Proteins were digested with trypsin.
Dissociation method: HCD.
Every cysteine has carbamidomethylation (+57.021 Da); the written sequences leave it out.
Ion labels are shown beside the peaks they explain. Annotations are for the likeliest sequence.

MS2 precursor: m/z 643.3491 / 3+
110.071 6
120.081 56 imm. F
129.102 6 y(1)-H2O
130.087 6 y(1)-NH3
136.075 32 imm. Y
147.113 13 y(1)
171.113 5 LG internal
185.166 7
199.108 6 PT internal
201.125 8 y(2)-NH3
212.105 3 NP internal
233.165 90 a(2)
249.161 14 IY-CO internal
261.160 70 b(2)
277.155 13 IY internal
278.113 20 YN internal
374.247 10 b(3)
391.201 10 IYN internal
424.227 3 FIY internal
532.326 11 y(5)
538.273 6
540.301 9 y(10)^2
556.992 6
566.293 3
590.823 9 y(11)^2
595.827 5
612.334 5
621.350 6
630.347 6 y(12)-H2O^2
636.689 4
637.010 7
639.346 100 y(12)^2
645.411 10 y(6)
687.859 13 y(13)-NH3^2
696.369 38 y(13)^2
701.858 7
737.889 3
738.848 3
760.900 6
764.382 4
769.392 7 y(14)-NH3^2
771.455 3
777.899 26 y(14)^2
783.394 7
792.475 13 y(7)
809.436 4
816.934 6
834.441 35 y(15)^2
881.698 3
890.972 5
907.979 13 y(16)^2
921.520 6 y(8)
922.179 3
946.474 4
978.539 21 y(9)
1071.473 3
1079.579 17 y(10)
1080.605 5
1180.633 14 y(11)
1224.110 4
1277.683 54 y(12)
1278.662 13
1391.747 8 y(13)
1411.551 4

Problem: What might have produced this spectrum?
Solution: LFIYNPTTGEFLGRTAK [99%]

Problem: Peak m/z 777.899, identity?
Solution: You are looking at y(14)^2 at m/z 777.899, which corresponds to the last 14 residues (YNPTTGEFLGRTAK), charge 2+.

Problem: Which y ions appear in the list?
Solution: y1, y5, y6, y7, y8, y9, y10, y11, y12, y13, y14, y15 and y16.

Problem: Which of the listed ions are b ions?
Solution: b2 and b3.

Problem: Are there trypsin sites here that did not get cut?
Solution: Missed after R14; count 1.